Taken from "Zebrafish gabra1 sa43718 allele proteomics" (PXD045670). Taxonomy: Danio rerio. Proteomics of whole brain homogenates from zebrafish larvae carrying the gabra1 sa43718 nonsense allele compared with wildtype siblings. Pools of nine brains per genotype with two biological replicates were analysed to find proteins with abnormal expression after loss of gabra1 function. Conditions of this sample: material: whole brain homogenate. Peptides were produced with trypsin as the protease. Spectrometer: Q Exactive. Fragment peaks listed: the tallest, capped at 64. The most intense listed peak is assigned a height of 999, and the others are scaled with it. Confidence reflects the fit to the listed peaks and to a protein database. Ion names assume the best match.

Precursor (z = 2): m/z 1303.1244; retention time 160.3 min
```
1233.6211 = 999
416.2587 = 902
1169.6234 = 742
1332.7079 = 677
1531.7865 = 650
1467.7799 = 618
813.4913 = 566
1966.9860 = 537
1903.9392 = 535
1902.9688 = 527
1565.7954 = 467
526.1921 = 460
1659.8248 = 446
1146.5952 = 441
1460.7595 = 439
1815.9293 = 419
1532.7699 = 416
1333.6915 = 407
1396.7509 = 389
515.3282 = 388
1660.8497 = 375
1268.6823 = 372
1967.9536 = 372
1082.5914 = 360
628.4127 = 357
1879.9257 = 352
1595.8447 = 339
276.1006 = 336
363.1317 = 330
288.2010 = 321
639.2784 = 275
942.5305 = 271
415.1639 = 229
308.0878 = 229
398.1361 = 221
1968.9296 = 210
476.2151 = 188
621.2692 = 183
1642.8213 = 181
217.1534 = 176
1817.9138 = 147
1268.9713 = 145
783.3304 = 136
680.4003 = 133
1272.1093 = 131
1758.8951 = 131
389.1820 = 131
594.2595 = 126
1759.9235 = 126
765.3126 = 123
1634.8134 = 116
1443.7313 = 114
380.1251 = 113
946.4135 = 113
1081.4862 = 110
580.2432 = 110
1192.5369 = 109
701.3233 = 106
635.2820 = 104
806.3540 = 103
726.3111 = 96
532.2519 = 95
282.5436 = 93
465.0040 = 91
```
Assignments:
m/z 288.2010: y(2) +LR
m/z 416.2587: y(3) +Q
m/z 515.3282: y(4) +V
m/z 628.4127: y(5) +L
m/z 813.4913: y(7) +GQ
m/z 942.5305: y(8) +E
m/z 1146.5952: y(10) +GM(ox)
m/z 1233.6211: y(11) +S
m/z 1332.7079: y(12) +V
m/z 1460.7595: y(13) +Q
m/z 1531.7865: y(14) +A
m/z 1659.8248: y(15) +Q
m/z 1879.9257: y(17) +GY
m/z 1966.9860: y(18) +S
m/z 398.1361: b(3) +YSM(ox)
m/z 526.1921: b(4) +Q
m/z 639.2784: b(5) +L
m/z 726.3111: b(6) +S
m/z 783.3304: b(7) +G
m/z 1082.5914: y(10)-CH4SO
m/z 1169.6234: y(11)-CH4SO
m/z 1396.7509: y(13)-CH4SO
m/z 1443.7313: y(13)-NH3
m/z 1467.7799: y(14)-CH4SO
m/z 1595.8447: y(15)-CH4SO
m/z 1642.8213: y(15)-NH3
m/z 1815.9293: y(17)-CH4SO
m/z 1902.9688: y(18)-CH4SO
m/z 380.1251: b(3)-H2O
m/z 621.2692: b(5)-H2O
m/z 765.3126: b(7)-H2O
m/z 1081.4862: b(10)-CH4SO
m/z 276.1006: internal M(ox)Q
m/z 363.1317: internal SM(ox)Q
m/z 389.1820: internal M(ox)QL
m/z 476.2151: internal SM(ox)QL
Rank 1: YSM(ox)QLSGYQAQVSGM(ox)EGQLVQLR - high
Elemental formula: C110H177N31O38S2
Calculated monoisotopic mass: 2604.2312 Da
Precursor mass error: +1.2 ppm
Organism: Danio rerio
Residues the ladder does not order: Y1-M3, G14-M15, G17-Q18, L22-R23